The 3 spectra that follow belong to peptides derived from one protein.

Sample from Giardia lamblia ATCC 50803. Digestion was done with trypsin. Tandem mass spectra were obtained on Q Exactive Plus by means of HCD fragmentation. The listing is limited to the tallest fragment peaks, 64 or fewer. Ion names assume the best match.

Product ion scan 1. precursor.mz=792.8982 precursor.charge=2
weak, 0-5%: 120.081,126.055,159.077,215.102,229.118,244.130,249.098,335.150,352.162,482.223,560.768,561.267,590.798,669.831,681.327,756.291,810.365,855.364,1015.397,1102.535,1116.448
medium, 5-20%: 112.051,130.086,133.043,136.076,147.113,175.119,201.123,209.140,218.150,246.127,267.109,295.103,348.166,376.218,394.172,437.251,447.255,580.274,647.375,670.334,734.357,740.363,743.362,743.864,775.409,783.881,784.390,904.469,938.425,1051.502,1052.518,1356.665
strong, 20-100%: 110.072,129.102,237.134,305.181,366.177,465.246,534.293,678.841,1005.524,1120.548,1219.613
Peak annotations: 147.113: y1+, 218.150: y2+, 305.181: y3+, 376.218: y4+, 447.255: y5+, 534.293: y6+, 647.375: y7+, 904.469: y9+, 1005.524: y10+, 1120.548: y11+, 560.768: y11++, 1219.613: y12+, 1356.665: y13+, 678.841: y13++, 743.362: y14++, 229.118: b2+, 366.177: b3+, 465.246: b4+, 580.274: b5+, 681.327: b6+, 810.365: b7+, 938.425: b8+, 1051.502: b9+, 129.102: y1-H2O+, 130.086: y1-NH3+, 1102.535: y11-H2O+, 669.831: y13-H2O++, 670.334: y13-NH3++, 734.357: y14-H2O++, 348.166: b3-H2O+, 561.267: b10-NH3++, 201.123: a2+, 437.251: a4+, 783.881: precursor-H2O++, 784.390: precursor-NH3++, 159.077: internal SA, 209.140: internal HV-CO, 215.102: internal VD, 237.134: internal HV, 249.098: internal EH-H2O, 267.109: internal EH, 352.162: internal HVD, 110.072: H immonium, 743.864: y14++ 13C
Call: VEHVDTEQLSAASAK
Confidence in the match: confident, 99%

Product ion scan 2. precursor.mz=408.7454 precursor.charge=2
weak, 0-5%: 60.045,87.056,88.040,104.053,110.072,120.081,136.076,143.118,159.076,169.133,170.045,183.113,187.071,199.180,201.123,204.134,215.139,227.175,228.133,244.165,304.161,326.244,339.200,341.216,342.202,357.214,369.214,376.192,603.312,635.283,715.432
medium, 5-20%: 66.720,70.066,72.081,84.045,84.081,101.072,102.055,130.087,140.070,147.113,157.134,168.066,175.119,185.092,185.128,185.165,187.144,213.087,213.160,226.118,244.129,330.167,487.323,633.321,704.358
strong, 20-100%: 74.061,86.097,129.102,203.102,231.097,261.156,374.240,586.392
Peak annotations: 147.113: y1+, 261.156: y2+, 374.240: y3+, 487.323: y4+, 244.165: y4++, 586.392: y5+, 715.432: y6+, 231.097: b2+, 330.167: b3+, 129.102: y1-H2O+, 130.087: y1-NH3+, 244.129: y2-NH3+, 357.214: y3-NH3+, 213.087: b2-H2O+, 74.061: a1+, 203.102: a2+, 185.165: internal VI-CO, 199.180: internal IL-CO, 213.160: internal VI, 227.175: internal IL, 228.133: internal LN, 326.244: internal VIL, 341.216: internal ILN, 342.202: internal EVI, 72.081: V immonium, 84.045: E-H2O immonium, 84.081: K-NH3 immonium, 86.097: L/I immonium, 87.056: N immonium, 102.055: E immonium
Call: TEVILNK
Confidence in the match: confident, 99%

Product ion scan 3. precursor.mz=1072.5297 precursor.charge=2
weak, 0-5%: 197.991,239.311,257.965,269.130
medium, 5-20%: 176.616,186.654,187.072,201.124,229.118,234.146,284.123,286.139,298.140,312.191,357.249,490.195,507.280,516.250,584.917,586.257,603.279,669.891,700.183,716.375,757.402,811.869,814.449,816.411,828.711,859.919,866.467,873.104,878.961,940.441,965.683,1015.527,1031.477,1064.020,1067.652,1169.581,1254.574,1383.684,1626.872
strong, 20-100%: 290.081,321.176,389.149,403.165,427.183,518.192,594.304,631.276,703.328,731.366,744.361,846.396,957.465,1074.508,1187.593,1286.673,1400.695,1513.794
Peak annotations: 234.146: y2+, 321.176: y3+, 507.280: y5+, 594.304: y6+, 731.366: y7+, 846.396: y8+, 1074.508: y10+, 1187.593: y11+, 1286.673: y12+, 1400.695: y13+, 1513.794: y14+, 757.402: y14++, 1626.872: y15+, 229.118: b2+, 389.149: b3+, 518.192: b4+, 631.276: b5+, 744.361: b6+, 957.465: b8+, 1169.581: y11-H2O+, 1383.684: y13-NH3+, 940.441: b8-NH3+, 201.124: a2+, 490.195: a4+, 603.279: a5+, 1064.020: precursor-NH3++, 290.081: internal C(cam)E, 403.165: internal LC(cam)E, 516.250: internal LC(cam)EL
Call: DLC(cam)ELLNVLDIDHSSVSSK
Confidence in the match: confident, 99%

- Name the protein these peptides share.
  Uncharacterized protein (GL50803_0017055, A8BNT2, Giardia intestinalis).

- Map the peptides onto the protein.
  VEHVDTEQLSAASAK (21-35), TEVILNK (447-453), DLCELLNVLDIDHSSVSSK (454-472).

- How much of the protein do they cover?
  They cover 41 of 554 residues (7%).